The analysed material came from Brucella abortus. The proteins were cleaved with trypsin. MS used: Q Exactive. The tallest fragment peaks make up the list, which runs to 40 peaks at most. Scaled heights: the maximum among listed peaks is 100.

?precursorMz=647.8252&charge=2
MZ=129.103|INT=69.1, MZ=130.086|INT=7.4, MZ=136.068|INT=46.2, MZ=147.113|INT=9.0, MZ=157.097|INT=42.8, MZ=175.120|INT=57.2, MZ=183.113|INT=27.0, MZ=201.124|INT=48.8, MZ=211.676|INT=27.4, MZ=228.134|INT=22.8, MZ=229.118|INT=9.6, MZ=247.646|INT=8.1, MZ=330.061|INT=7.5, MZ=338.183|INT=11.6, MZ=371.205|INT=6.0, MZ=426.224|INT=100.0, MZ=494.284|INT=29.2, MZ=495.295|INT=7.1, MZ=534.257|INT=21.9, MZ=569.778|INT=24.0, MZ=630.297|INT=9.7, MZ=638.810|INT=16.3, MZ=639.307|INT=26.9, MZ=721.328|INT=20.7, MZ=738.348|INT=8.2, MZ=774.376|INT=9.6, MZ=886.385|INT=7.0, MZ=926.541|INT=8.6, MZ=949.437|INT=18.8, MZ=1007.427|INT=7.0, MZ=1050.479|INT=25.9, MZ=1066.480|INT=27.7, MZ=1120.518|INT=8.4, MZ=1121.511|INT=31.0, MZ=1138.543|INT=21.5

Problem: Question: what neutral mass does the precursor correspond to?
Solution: 1293.636 Da, i.e. (m/z − 1.00728) × 2.

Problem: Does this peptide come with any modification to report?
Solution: No.

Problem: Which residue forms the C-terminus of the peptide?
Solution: Arginine, i.e. R.

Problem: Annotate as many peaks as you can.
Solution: 175.120 y1; 494.284 y3; 738.348 y5; 426.224 y6²⁺; 534.257 y8²⁺; 1138.543 y9; 569.778 y9²⁺; 157.097 b2; 228.134 b3; 1120.518 b10; 721.328 y5-NH3; 949.437 y7-NH3; 1050.479 y8-NH3; 1121.511 y9-NH3; 129.103 a2; 638.810 precursor-H2O²⁺; 639.307 precursor-NH3²⁺; 201.124 int. DI-CO; 229.118 int. DI

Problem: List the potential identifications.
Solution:
- GVATDIEDYRR, near certain, 98%

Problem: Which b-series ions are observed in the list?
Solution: b2, b3 and b10.

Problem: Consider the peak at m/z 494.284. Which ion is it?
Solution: The ion observed at m/z 494.284 is y3. It represents the last 3 residues (YRR), charge 1+.

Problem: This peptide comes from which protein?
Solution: Transcriptional regulator, AsnC family (BruAb2_0459, Q578Q2), residues 112 to 122.

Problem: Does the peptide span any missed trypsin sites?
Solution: Total missed: 1 (after R10).